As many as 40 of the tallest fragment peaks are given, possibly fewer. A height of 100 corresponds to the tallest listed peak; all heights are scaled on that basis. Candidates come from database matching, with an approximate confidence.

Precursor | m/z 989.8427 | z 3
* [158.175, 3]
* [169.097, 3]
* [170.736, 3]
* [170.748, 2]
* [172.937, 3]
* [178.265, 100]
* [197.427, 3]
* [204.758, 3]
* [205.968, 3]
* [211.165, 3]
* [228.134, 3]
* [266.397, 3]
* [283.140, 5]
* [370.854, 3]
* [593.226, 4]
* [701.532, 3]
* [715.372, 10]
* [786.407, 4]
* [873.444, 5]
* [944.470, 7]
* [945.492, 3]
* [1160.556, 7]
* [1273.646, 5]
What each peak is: 283.14 -> int ANP; 715.37 -> y6; 786.41 -> y7; 873.44 -> y8; 944.47 -> y9; 1160.56 -> y11; 1273.65 -> y12
ID: VIQAQTAFSANPANPAILSEASAPISQDR
Confidence: low, 60%
Alternatives: none of these, low, 40%
Observed mass: 2966.506 Da

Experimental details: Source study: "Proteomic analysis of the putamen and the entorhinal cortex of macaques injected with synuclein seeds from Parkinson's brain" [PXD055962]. Digestion was done with trypsin. Setup: Orbitrap Fusion Lumos, HCD.